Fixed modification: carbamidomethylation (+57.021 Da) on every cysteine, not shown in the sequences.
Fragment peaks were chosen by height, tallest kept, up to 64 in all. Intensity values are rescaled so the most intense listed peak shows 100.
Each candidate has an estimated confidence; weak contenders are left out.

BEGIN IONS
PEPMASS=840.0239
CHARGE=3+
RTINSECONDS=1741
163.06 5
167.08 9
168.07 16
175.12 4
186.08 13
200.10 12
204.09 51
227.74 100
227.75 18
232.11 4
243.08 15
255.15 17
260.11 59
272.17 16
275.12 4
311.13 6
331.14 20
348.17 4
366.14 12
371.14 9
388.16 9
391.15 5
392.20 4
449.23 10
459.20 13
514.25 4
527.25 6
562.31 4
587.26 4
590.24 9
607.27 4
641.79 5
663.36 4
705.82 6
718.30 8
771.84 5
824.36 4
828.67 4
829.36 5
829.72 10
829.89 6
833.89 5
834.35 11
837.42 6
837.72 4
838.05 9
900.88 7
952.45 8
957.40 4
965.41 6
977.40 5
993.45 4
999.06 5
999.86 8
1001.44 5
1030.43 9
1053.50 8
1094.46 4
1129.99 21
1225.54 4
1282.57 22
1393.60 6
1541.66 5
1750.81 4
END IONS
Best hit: MQAQMQMQMQGGDTDSSTLGHHV (prob. 0.99)
PTMs: none; Calculated monoisotopic mass: 2517.0505 Da; Mass error: -0.2 ppm; Explained intensity: 48%; Backbone bonds with an ion: 17 of 22; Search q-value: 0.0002; Precursor neutral mass: 2517.050 Da
Labelled peaks:
200.10 → int. QA
232.11 → a2
243.08 → b2-NH3
255.15 → y2
260.11 → b2
275.12 → int. HH
331.14 → b3
388.16 → int. QMQ
391.15 → int. MQM
392.20 → y3
449.23 → y4
459.20 → b4
527.25 → y10^2
562.31 → y5
590.24 → b5
641.79 → y13^2
663.36 → y6
705.82 → y14^2
718.30 → b6
834.35 → prec-NH3^3
837.42 → y8
900.88 → y17^2
952.45 → y9
977.40 → b8
1030.43 → y19^2
1053.50 → y10
1094.46 → y20^2
1129.99 → y21^2
1225.54 → y12
1282.57 → y13
1393.60 → y14-NH3
1541.66 → y15

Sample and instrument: For digestion, trypsin was used. The spectra were recorded with HCD fragmentation.